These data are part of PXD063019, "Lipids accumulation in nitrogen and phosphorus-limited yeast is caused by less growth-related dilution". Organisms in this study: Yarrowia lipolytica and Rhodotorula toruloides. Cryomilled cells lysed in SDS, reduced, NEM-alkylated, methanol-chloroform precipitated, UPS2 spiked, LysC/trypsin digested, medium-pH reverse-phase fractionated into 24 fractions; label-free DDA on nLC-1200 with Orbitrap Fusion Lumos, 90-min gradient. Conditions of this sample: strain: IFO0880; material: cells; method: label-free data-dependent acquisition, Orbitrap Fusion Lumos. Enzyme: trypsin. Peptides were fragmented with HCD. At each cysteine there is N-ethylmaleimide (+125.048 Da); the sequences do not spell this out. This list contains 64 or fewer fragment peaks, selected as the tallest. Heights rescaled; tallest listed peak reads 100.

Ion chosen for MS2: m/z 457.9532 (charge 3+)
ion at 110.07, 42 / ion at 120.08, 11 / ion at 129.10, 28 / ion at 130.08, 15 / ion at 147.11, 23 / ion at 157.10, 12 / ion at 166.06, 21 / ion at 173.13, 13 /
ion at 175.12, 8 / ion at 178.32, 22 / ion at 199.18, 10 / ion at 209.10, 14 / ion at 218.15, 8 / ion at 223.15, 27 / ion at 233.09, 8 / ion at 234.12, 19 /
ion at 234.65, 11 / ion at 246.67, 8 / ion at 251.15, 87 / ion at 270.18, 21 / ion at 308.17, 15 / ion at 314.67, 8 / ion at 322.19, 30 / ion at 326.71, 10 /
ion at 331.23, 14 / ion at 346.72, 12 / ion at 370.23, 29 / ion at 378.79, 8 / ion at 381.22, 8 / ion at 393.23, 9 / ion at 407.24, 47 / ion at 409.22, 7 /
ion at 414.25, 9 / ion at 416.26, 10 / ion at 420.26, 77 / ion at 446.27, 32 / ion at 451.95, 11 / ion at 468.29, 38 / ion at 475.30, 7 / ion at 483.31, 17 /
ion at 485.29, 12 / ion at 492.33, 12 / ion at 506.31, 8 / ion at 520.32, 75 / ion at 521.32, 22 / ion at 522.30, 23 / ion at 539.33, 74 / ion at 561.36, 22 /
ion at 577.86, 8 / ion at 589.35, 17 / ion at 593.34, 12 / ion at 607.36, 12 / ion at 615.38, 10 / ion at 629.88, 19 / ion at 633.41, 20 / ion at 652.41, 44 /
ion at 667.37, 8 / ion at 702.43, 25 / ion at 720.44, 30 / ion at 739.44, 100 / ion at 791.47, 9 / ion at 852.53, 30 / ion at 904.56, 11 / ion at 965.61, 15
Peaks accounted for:
y1 +K 147.11
y2 +A 218.15
y3 +L 331.23
y4 +H 468.29
y4++ 234.65
y5 +A 539.33
y6 +L 652.41
y6++ 326.71
y7 +S 739.44
y7++ 370.23
y8 +L 852.53
y9 +L 965.61
y9++ 483.31
y11++ +GV 561.36
y12++ +H 629.88
y12+++ 420.26
b2 +LH 251.15
b3 +G 308.17
b4 +V 407.24
b5 +L 520.32
b6 +L 633.41
b7 +S 720.44
b9 +LA 904.56
b10++ +H 521.32
y1-H2O 129.10
y1-NH3 130.08
y5-NH3 522.30
b7-H2O 702.43
a2 223.15
a5 492.33
p-H2O+++ 451.95
internal GV 157.10
internal AH 209.10
internal LAH 322.19
internal AHLA 393.23
internal SLAH 409.22
Imm-H 110.07
Proposed peptide: LHGVLLSLAHLAK, probability 99%
Explained intensity: 77%
Precursor neutral mass: 1370.838 Da
Residues whose order the peaks leave open: none